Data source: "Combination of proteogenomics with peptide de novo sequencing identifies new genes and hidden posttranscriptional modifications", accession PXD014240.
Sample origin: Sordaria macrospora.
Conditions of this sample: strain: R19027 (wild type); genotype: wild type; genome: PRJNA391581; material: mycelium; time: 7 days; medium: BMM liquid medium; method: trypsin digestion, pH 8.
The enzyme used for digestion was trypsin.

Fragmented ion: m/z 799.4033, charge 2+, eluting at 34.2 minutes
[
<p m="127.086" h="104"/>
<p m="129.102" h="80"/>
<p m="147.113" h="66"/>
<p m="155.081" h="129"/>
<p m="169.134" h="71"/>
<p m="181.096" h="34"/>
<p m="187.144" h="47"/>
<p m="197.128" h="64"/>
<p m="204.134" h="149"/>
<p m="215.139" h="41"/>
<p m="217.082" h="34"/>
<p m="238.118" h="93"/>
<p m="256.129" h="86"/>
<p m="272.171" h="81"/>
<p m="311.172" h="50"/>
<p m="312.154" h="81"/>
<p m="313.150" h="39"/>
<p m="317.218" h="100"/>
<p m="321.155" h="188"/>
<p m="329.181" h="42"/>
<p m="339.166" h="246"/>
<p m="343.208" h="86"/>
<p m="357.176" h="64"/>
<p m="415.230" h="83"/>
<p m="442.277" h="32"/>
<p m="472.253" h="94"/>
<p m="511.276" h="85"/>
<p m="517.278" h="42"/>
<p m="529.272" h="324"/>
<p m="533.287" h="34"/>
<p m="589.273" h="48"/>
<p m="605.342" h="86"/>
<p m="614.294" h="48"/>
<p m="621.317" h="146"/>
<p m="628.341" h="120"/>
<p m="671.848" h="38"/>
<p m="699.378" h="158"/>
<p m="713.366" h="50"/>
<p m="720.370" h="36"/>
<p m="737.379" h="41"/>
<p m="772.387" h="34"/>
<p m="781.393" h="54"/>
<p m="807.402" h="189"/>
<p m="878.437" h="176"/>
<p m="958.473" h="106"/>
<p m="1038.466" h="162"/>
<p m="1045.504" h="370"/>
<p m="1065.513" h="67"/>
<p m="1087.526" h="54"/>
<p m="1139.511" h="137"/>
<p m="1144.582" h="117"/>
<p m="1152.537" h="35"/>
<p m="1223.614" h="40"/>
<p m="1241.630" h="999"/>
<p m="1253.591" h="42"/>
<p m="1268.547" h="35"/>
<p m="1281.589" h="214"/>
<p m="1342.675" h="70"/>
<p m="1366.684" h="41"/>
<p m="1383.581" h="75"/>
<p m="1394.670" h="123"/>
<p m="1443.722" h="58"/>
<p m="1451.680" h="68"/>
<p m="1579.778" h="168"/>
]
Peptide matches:
#1 GPTTPVSC[+57.0215]VAVGGPGNK: 0.99
PTMs: carbamidomethylation on C8 | Formula: C67H112N20O23S | Calculated mass: 1596.7930 Da | Error: -0.6 ppm | Explained intensity: 58% | Cleavages seen: 12 of 16 | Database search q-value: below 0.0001 | Species: Sordaria macrospora | Residues the ladder does not order: G1-P2, C8-V9, P14-N16
Fragment assignments:
127.086: a2+
129.102: y1-H2O+
147.113: y1+
155.081: b2+
169.134: int. PV-CO
197.128: int. PV
238.118: b3-H2O+
256.129: b3+
311.172: int. VGGP
329.181: a4+
339.166: b4-H2O+
357.176: b4+
415.230: y4+
472.253: y5+
529.272: y6+
614.294: int. PVSC[+57.0215]VA
621.317: y13++
628.341: y7+
671.848: y14++
699.378: y8+
713.366: y15-H2O++
958.473: y10+
1045.504: y11+
1144.582: y12+
1223.614: y13-H2O+
1241.630: y13+
1342.675: y14+
1443.722: y15+
1451.680: b16+
Looks chimeric with: LTDETC[+57.0215]ASDYVAPR/2 at m/z 799.36, with b2+ 215.139, y2+ 272.171, y3+ 343.208, y4+ 442.277, y5+ 605.342, y6+ 720.370, y7+ 807.402, y8+ 878.437, y9+ 1038.466, y10+ 1139.511, y12+ 1383.581